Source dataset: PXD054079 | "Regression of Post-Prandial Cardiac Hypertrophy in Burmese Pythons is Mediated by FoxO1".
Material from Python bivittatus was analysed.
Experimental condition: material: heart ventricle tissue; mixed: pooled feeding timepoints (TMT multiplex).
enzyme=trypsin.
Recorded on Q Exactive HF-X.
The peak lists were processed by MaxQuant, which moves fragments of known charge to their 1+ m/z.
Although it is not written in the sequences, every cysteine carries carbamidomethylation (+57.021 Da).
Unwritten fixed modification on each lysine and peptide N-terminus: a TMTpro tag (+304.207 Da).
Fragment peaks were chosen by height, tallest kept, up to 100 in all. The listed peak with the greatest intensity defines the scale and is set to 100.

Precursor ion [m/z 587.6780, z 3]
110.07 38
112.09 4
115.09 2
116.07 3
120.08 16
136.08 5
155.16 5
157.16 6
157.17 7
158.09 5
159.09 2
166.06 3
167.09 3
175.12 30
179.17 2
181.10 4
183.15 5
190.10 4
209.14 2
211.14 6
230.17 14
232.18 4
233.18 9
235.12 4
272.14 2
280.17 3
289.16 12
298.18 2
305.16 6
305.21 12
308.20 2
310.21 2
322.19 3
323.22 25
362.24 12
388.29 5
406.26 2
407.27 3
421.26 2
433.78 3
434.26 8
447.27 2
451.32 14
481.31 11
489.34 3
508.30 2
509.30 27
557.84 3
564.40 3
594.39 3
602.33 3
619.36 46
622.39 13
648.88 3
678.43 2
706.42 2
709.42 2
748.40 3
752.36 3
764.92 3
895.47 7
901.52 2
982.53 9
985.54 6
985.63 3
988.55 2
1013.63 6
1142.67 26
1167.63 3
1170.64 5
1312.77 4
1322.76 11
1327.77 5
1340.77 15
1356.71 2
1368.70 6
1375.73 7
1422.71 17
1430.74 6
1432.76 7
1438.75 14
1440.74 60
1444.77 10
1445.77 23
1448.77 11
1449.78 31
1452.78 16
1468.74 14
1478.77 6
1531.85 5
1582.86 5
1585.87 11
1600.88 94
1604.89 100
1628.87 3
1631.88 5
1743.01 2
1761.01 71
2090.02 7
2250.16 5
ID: EKFEPTVFR
Certainty: high
Modified residues: only the fixed ones; Theoretical neutral mass: 1760.0118 Da; Backbone bonds with an ion: 7 of 8; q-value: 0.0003; Taxon: Python bivittatus; Precursor neutral mass: 1760.012 Da
Assignments: 1761.01 precursor; 619.36 y5; 175.12 y1; 1142.67 b4; 120.08 Imm-F; 1340.77 b6; 305.21 whole tag; 1322.76 b6-H2O; 434.26 b1; 895.47 y7; 1013.63 b3; 305.16 y2-NH3; 158.09 y1-NH3; 1327.77 y8; 112.09 Imm-R-NH3; 1312.77 a6; 602.33 y5-NH3; 322.19 y2; 433.78 b2²⁺; 748.40 y6; 985.63 a3; 421.26 y3; 406.26 a1